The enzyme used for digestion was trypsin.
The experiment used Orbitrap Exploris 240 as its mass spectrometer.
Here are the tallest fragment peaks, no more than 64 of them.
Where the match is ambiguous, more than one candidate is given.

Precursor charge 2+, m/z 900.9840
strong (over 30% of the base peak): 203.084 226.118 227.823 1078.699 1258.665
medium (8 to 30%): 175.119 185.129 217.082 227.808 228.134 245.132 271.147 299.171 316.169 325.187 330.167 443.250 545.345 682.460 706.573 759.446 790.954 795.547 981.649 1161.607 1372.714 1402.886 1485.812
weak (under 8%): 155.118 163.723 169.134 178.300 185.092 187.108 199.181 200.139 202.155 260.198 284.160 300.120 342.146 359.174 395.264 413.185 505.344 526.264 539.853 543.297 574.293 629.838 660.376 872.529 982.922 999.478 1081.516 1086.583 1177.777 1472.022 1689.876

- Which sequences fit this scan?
  LAMLNPSDSIVDWVLK
P(correct): 99%

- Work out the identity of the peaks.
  [(1258.67, "y11"), (316.17, "b3"), (185.13, "b2"), (1372.71, "y12"), (325.19, "internal-LNP"), (1161.61, "y10"), (759.45, "y6"), (545.35, "y4"), (629.84, "y11 2+"), (359.17, "internal-MLN"), (660.38, "y5"), (260.20, "y2"), (872.53, "y7"), (300.12, "internal-PSD"), (543.30, "b5")]

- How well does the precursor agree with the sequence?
  Theoretical m/z 900.9819; mass error +2.4 ppm.